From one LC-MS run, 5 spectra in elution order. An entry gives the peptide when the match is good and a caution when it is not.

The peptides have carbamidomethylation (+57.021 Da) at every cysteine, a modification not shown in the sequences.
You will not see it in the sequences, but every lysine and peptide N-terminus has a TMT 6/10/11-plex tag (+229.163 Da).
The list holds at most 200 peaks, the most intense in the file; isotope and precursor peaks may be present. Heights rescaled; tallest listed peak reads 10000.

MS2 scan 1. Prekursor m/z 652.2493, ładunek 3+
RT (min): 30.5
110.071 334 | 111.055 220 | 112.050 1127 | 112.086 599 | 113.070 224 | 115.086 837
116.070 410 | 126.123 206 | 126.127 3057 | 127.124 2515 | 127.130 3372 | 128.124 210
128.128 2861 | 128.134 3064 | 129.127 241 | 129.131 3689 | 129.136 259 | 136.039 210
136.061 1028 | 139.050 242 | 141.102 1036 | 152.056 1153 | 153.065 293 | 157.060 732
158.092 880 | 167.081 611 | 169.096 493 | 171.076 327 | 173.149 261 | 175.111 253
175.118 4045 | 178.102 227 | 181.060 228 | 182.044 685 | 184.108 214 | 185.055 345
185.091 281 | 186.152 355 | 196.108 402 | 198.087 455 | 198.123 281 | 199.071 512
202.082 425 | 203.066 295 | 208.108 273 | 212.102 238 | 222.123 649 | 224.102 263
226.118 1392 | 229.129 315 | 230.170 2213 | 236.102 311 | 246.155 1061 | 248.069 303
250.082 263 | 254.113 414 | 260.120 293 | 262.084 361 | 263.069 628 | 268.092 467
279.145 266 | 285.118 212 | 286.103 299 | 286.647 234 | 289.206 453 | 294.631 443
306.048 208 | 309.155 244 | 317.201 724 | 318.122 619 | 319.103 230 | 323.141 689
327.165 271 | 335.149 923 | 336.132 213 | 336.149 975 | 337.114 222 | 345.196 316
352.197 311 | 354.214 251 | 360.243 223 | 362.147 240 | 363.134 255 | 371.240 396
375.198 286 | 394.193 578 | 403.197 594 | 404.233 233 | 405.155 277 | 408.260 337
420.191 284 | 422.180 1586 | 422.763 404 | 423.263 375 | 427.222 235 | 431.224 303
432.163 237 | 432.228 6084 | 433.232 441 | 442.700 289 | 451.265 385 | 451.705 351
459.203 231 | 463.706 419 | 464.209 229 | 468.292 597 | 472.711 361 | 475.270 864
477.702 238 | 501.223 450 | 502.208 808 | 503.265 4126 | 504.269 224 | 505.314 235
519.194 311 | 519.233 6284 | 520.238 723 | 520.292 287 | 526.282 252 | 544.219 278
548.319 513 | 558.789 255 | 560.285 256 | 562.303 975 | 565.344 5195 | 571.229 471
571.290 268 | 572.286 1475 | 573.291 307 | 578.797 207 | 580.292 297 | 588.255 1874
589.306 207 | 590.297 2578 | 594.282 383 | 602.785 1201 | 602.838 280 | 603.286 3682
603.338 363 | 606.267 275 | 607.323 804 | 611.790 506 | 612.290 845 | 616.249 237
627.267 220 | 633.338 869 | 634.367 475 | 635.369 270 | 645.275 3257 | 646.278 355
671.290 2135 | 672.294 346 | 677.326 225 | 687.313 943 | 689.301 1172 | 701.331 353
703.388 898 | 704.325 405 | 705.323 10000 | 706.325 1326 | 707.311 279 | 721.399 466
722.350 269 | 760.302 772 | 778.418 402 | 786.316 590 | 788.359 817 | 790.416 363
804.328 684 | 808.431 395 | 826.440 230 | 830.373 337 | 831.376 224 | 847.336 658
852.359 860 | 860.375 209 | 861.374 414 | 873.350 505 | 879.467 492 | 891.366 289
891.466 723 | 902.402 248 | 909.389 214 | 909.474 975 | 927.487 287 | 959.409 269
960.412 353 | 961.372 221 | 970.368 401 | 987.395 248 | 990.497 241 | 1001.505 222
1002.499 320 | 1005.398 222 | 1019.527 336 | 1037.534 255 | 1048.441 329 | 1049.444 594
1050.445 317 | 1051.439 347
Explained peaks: b5 (705.323) | y4 (519.233) | b2 (432.228) | b3 (503.265) | y1 (175.118) | reporter (129.131) | reporter (127.130) | reporter (128.134) | reporter (126.127) | reporter (128.128) | b4 (590.297) | reporter (127.124) | tag ion (230.170) | y5-H3PO4 (588.255) | y3 (422.180) | b4-H2O (572.286) | b5 13C (706.325) | y6-H3PO4 (689.301) | a4 (562.303) | b5-H2O (687.313) | y2 (335.149) | y1-NH3 (158.092) | a3 (475.270) | b6 (852.359) | b6-CH4SO (788.359) | y4-NH3 (502.208) | b1 (317.201) | y4 13C (520.238) | y7-H3PO4 (804.328) | DM[+15.9949] internal (263.069) | y2-NH3 (318.122) | PS-H2O internal (167.081) | imm. R-NH3 (112.086) | a1 (289.206) | y4-H2O (501.223) | y5-H3PO4^2 (294.631) | b2 13C (433.232) | NS internal (202.082) | M[+15.9949]N internal (262.084) | SD-H2O internal (185.055) | b4-H2O 13C (573.291) | SC internal (248.069) | SD internal (203.066) | y4^2 (260.120) | y8-H3PO4 (891.366) | PS internal (185.091) | y3-NH3 (405.155) | reporter (129.136) | b7-CH4SO (902.402) | reporter (129.127) | a2 (404.233) | a5 (677.326) | b3 13C (504.269) | y9-H3PO4 (1005.398) | reporter (128.124) | reporter (126.123)
Candidate peptides:
1) SDASDM[+15.9949]NSDTS[+79.9663]PSCR, probability 0.98
Calculated monoisotopic mass: 1953.7284 Da; From protein: Proline and serine-rich protein 2 (PROSER2, Q86WR7)

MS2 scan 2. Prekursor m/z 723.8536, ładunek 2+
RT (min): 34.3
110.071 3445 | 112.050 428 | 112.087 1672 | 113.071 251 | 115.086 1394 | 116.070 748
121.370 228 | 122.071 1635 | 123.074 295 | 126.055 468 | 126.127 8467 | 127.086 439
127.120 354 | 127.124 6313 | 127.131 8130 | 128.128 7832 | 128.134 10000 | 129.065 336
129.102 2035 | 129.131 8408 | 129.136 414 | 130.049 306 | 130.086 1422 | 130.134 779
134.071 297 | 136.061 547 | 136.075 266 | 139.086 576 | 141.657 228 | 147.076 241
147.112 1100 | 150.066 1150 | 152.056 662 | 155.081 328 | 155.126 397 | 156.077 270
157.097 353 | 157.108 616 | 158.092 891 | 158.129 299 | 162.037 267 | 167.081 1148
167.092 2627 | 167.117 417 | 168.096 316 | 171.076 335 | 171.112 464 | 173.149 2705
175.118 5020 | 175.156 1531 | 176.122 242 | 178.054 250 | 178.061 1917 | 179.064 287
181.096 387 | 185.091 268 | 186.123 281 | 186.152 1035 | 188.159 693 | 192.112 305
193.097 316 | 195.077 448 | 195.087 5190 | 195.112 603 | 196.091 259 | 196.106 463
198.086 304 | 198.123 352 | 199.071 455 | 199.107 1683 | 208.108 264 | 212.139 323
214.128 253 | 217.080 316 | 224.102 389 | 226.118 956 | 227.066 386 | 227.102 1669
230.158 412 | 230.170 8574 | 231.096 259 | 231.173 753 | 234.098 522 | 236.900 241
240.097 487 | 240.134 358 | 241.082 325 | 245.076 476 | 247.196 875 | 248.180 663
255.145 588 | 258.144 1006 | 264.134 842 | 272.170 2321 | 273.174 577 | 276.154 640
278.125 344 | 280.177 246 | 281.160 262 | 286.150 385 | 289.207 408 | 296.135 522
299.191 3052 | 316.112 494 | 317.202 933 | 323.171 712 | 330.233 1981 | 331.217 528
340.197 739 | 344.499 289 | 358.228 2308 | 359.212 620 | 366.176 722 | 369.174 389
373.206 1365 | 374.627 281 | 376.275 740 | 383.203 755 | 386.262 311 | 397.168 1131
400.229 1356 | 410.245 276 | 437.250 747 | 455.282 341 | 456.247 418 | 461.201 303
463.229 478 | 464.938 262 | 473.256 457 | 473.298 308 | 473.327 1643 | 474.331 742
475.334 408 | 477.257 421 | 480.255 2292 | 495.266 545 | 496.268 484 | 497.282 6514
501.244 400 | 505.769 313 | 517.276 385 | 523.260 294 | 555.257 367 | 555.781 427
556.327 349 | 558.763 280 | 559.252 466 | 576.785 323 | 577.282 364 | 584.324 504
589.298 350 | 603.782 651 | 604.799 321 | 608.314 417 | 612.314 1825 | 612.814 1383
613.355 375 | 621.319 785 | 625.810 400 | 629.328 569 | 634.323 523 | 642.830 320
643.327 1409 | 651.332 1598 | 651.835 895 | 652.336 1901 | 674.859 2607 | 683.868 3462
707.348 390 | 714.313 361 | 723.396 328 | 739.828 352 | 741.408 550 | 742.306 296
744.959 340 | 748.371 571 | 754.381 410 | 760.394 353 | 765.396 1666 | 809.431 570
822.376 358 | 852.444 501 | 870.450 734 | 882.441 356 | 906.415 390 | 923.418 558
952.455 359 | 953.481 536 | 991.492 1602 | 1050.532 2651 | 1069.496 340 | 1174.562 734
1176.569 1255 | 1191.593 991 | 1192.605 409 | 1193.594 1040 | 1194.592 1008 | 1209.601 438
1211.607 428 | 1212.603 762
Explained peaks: reporter (128.134) | tag ion (230.170) | reporter (126.127) | reporter (129.131) | reporter (127.131) | reporter (128.128) | y4 (497.282) | reporter (127.124) | y1 (175.118) | y9 (1050.532) | precursor-H3PO4^2 (674.859) | y4-NH3 (480.255) | imm. R-NH3 (112.087) | y3 (400.229) | b1 (397.168) | y1-NH3 (158.092) | reporter (130.134) | y3-NH3 (383.203) | tag ion 13C (231.173) | y1-H2O (157.108) | y8 (953.481) | b6-H3PO4 (852.444) | y5-H2O (608.314) | reporter (129.136) | y6 (754.381) | a1 (369.174) | y2-NH3 (286.150) | y7 (882.441) | reporter (127.120) | y1 13C (176.122)
Candidate peptides:
1) S[+79.9663]PAQQEPPQR, probability 0.98
Calculated monoisotopic mass: 1445.6867 Da; From protein: AF4/FMR2 family member 1 (AFF1, P51825)

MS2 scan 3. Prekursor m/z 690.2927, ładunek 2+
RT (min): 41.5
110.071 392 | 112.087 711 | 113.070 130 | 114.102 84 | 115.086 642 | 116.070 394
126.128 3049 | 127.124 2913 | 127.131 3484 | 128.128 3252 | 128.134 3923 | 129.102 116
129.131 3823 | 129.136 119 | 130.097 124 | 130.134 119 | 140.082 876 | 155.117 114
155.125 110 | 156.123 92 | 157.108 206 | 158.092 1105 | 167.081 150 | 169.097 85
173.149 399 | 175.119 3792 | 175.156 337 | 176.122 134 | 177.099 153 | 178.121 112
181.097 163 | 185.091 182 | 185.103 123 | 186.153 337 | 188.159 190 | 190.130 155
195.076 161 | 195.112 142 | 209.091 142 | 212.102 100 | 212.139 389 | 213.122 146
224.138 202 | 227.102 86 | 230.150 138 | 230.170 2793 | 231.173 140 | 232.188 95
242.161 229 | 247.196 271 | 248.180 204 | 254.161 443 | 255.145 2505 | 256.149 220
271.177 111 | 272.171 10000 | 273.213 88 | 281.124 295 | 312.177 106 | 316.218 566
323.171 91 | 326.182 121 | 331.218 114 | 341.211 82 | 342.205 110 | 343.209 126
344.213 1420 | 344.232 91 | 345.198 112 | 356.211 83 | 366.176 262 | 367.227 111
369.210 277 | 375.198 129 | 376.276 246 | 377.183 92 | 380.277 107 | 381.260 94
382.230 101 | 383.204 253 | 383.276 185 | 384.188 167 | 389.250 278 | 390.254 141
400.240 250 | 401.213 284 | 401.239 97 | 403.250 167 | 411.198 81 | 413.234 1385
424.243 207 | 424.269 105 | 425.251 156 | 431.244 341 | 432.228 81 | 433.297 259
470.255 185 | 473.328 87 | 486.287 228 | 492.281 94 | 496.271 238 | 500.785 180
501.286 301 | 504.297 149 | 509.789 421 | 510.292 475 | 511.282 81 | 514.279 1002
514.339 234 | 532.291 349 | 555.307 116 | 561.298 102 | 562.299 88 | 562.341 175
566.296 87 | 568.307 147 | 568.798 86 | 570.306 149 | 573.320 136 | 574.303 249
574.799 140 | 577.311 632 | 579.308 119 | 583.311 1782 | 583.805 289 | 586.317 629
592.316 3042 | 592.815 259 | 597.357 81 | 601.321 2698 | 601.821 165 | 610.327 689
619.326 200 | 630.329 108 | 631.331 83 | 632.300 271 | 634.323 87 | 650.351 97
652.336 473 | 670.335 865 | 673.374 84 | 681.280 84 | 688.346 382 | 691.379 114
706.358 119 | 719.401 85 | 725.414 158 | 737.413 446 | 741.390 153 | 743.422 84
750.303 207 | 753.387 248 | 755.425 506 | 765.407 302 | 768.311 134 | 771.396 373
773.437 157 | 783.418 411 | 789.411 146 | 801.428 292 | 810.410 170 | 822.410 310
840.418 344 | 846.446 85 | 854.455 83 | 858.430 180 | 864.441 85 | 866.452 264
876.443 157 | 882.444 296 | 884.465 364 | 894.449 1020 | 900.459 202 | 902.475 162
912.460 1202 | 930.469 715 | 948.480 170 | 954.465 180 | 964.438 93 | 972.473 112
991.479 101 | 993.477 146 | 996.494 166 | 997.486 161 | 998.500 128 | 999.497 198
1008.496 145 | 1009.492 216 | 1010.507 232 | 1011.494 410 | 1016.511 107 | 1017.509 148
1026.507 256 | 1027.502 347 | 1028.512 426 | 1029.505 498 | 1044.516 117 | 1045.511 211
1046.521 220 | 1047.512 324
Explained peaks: y2 (272.171) | reporter (128.134) | reporter (129.131) | y1 (175.119) | reporter (127.131) | reporter (128.128) | reporter (126.128) | reporter (127.124) | tag ion (230.170) | y2-NH3 (255.145) | b1 (344.213) | b2-H2O (413.234) | y1-NH3 (158.092) | b3-H2O (514.279) | imm. R-NH3 (112.087) | a1 (316.218) | y2-H2O (254.161) | b3 (532.291) | b2 (431.244) | y3 (401.213) | y3-H2O (383.204) | y2-NH3 13C (256.149) | y1-H2O (157.108) | y3-NH3 (384.188) | a2 (403.250) | a3 (504.297) | EP-H2O internal (209.091) | tag ion 13C (231.173) | b5-H3PO4 (768.311) | y1 13C (176.122) | reporter (129.136) | reporter (130.134) | EP internal (227.102)
Candidate peptides:
1) NSTS[+79.9663]S[+79.9663]IEPR, probability 0.75
2) NS[+79.9663]TS[+79.9663]SIEPR, probability 0.10
3) NS[+79.9663]TSS[+79.9663]IEPR, probability 0.10
These differ only in where the modification sits.

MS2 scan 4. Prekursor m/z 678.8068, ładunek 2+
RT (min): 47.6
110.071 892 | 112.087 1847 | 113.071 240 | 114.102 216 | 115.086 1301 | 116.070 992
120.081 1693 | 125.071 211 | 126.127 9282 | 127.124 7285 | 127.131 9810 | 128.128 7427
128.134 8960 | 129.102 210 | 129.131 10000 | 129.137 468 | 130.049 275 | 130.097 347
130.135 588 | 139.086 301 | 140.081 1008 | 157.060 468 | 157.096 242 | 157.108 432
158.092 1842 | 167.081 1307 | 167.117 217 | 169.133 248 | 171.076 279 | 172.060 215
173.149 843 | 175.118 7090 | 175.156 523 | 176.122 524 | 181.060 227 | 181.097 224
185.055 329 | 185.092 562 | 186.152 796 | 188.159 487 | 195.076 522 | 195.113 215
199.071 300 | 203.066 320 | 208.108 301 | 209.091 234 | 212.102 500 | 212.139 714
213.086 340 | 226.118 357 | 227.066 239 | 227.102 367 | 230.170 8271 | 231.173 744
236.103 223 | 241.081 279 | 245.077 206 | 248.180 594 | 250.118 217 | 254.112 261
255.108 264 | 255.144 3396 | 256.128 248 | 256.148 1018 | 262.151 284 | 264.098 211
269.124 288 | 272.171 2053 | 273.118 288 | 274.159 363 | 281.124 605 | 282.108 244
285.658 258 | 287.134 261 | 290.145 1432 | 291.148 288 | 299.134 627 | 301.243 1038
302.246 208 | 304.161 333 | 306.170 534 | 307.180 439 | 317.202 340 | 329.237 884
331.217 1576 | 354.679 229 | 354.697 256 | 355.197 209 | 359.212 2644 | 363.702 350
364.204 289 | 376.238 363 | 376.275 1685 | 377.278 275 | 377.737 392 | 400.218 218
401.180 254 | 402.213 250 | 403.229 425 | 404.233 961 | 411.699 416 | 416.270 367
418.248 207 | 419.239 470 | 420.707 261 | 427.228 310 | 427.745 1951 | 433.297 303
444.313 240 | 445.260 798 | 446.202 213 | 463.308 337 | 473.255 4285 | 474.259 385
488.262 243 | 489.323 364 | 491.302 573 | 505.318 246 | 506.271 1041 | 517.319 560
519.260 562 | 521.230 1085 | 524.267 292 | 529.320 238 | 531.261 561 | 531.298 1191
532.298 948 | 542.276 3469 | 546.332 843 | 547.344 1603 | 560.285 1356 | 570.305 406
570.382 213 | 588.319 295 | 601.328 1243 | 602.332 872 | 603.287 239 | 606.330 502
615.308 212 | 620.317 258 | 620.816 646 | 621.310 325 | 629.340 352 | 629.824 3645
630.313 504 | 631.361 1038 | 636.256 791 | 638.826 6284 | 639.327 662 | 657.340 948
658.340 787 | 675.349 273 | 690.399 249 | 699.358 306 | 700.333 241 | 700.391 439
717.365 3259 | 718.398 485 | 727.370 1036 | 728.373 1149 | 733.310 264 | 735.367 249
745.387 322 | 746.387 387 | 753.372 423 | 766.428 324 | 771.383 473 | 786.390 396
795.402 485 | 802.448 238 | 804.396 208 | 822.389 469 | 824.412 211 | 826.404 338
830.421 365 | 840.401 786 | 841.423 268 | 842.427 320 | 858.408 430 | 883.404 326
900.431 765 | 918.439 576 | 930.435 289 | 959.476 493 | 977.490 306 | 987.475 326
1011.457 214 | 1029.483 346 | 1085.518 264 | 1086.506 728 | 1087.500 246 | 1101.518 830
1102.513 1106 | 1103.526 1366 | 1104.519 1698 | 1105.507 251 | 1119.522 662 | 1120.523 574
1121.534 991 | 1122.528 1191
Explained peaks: reporter (129.131) | reporter (127.131) | reporter (126.127) | reporter (128.134) | tag ion (230.170) | reporter (128.128) | reporter (127.124) | y1 (175.118) | b2 (473.255) | precursor-H3PO4^2 (629.824) | b3-H3PO4 (542.276) | y2-NH3 (255.144) | y6 (717.365) | b1 (359.212) | y2 (272.171) | imm. R-NH3 (112.087) | y1-NH3 (158.092) | imm. F (120.081) | a1 (331.217) | y4 (506.271) | y2-NH3 13C (256.148) | a2 (445.260) | b6-H3PO4 (840.401) | y8-H3PO4 (900.431) | tag ion 13C (231.173) | PNS internal (299.134) | PNS-H2O internal (281.124) | reporter (130.135) | y1 13C (176.122) | y3 (419.239) | reporter (129.137) | y1-H2O (157.108) | b5-H3PO4 (753.372) | y7-H3PO4 (786.390) | b2 13C (474.259) | b7-H3PO4 (987.475) | y6-H2O (699.358) | y5 (620.317) | y3-NH3 (402.213) | y4-H2O (488.262) | y6-NH3 (700.333) | y5-NH3 (603.287) | PNSF internal (446.202)
Candidate peptides:
1) ENS[+79.9663]PNSFPR, probability 0.85
2) none of these, probability 0.15
Calculated monoisotopic mass: 1355.6074 Da; From protein: RAB11-binding protein RELCH (RELCH, Q9P260)

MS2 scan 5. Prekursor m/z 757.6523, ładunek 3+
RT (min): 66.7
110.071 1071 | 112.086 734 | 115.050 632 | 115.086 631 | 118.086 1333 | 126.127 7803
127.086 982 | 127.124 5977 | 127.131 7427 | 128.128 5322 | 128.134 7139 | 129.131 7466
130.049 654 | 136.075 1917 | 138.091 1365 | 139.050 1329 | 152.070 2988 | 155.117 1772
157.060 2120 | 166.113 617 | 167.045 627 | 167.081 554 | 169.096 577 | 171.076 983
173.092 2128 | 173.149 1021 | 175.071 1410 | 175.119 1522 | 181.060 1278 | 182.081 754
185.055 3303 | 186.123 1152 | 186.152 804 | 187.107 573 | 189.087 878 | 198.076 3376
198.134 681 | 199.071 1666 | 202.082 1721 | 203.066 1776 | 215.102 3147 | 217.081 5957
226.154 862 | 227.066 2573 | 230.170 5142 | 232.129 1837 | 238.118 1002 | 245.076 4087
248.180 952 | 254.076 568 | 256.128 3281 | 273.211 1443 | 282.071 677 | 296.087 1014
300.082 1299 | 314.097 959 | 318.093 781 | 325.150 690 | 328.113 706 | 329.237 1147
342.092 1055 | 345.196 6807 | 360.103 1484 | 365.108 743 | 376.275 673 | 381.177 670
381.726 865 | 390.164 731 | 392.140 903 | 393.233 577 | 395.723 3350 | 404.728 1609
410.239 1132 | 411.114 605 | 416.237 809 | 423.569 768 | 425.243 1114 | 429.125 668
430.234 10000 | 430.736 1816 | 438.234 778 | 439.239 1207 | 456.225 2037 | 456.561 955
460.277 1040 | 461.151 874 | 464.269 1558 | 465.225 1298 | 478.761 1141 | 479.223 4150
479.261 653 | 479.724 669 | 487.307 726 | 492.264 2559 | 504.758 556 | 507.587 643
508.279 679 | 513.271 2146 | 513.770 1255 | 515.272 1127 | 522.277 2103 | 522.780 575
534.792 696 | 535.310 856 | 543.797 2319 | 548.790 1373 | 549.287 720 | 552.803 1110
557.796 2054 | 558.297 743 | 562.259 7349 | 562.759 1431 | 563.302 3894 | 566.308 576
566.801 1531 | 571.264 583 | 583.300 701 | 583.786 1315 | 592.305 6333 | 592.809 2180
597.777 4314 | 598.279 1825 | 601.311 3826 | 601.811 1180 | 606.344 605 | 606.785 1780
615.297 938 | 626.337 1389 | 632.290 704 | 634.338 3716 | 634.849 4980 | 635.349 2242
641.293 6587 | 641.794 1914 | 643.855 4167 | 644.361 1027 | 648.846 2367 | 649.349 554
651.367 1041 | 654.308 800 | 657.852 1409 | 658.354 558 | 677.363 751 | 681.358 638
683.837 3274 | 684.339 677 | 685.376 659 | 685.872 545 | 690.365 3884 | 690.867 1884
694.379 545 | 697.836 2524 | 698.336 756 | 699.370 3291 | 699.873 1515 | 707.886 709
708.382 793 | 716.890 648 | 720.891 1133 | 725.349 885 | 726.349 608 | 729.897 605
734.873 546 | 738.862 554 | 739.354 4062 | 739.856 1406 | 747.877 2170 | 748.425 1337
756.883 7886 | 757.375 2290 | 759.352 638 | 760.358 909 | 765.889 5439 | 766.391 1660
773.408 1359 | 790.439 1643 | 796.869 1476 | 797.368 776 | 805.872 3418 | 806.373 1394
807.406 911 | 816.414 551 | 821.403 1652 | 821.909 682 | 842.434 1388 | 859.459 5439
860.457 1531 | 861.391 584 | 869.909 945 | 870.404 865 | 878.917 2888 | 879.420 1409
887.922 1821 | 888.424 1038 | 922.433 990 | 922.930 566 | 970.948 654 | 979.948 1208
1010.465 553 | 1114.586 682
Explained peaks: b6-H3PO4^2 (430.234) | reporter (126.127) | reporter (129.131) | reporter (127.131) | b8-H2O^2 (562.259) | reporter (128.134) | b1 (345.196) | b10-H2O^2 (641.293) | reporter (127.124) | TD internal (217.081) | b13-H3PO4^2 (765.889) | b6-H3PO4 (859.459) | reporter (128.128) | tag ion (230.170) | b9-H2O^2 (597.777) | b6^2 (479.223) | DE internal (245.076) | b3 (563.302) | b10-H3PO4^2 (601.311) | b4 (634.338) | b13-H2O^2 (805.872) | b5^2 (395.723) | PSA internal (256.128) | y2-NH3 (215.102) | DE-H2O internal (227.066) | b2 (492.264) | b11-H2O^2 (697.836) | b8-H3PO4^2 (522.277) | b9-H3PO4^2 (557.796) | b10-H2O^2 13C (641.794) | y2 (232.129) | b9-H2O^2 13C (598.279) | b15-H3PO4^2 (887.922) | b6-H3PO4^2 13C (430.736) | b9^2 (606.785) | TD-H2O internal (199.071) | b13-H3PO4^2 13C (766.391) | b5 (790.439) | a2 (464.269) | b6-H3PO4 13C (860.457) | DED internal (360.103) | b8-H2O^2 13C (562.759) | b11-H3PO4^2 (657.852) | b13-H2O^2 13C (806.373) | b5-NH3 (773.408) | y1 (118.086) | b10-H3PO4^2 13C (601.811) | b7-H3PO4^2 (478.761) | DED-H2O internal (342.092) | b15-H3PO4^2 13C (888.424) | PSA-H2O internal (238.118) | TD-CO internal (189.087) | TDED internal (461.151) | a3 (535.310) | b12-H3PO4^2 (708.382) | b11-H2O^2 13C (698.336) | b9-H3PO4^2 13C (558.297) | imm. R-NH3 (112.086) | b9-H3PO4 (1114.586) | b6^2 13C (479.724) | b7-H3PO4^2 13C (479.261) | a4 (606.344) | b8^2 (571.264) | b8-H3PO4^2 13C (522.780) | b11-H3PO4^2 13C (658.354)
Candidate peptides:
1) DFAARS[+79.9663]PSASITDEDS[+79.9663]NV, probability 0.75
2) DFAARS[+79.9663]PS[+79.9663]ASITDEDSNV, probability 0.10
3) DFAARS[+79.9663]PSAS[+79.9663]ITDEDSNV, probability 0.05
These differ only in where the modification sits.
From protein: Liprin-beta-1 (PPFIBP1, Q86W92)

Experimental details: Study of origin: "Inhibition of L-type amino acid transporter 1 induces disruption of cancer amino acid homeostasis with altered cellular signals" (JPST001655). The sample comes from Homo sapiens. Tryptic phosphopeptides enriched by Fe(III)-IMAC, TMT 10-plex labeled, mixed, high pH C18 fractionated; nano LC-MS/MS on Q Exactive, MS2-based TMT quantitation. Sample details: material: biliary tract cancer cells; strain: KKU-100; time: 15 min; extract: Fe(III)-IMAC phosphopeptide enrichment. The protease used was trypsin. Spectra were acquired on Q Exactive.